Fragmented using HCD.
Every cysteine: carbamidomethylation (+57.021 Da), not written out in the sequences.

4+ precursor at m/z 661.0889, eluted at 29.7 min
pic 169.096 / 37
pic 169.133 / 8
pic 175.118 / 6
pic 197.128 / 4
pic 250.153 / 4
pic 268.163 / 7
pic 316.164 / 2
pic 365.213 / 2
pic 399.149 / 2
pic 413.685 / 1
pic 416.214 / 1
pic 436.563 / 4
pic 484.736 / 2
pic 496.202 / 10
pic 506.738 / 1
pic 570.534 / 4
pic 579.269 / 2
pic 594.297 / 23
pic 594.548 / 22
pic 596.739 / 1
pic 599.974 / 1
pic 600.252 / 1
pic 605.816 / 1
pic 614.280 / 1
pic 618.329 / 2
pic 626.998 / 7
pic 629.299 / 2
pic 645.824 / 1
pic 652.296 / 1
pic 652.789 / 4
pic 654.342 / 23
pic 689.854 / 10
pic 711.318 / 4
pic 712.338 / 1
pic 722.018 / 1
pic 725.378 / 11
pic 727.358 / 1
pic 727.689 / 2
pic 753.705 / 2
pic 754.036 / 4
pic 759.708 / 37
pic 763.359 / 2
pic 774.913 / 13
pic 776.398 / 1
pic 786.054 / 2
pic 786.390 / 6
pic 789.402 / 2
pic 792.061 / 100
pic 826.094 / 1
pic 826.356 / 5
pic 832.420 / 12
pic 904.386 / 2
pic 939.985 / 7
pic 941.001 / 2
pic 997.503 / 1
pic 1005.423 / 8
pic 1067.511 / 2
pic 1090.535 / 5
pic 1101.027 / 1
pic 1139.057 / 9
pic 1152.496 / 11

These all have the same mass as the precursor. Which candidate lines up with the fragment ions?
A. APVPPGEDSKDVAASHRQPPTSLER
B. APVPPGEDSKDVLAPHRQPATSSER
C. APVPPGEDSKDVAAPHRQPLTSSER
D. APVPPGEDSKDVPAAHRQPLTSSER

Option C.

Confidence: 99%
Peak annotations: b(2) at 169.096, internal-PV-CO at 169.133, y(1) at 175.118, internal-PV at 197.128, b(3)-H2O at 250.153, b(3) at 268.163, b(4) at 365.213, internal-PGED at 399.149, y(11)^3 at 436.563, internal-PPGED at 496.202, y(5) at 579.269, y(22)^4 at 594.297, y(22)^4 M+1 at 594.548, y(10)^2 at 605.816, internal-PGEDSK at 614.280, y(17)^3 at 626.998, y(11)-NH3^2 at 645.824, y(11)^2 at 654.342, y(12)^2 at 689.854, y(13)^2 at 725.378, y(20)^3 at 727.358, y(20)^3 M+1 at 727.689, y(21)^3 at 759.708, b(8) at 763.359, y(14)^2 at 774.913, y(7) at 789.402, y(22)^3 at 792.061, y(15)^2 at 832.420, y(17)^2 at 939.985, y(18)^2 at 997.503, y(20)^2 at 1090.535, y(21)^2 at 1139.057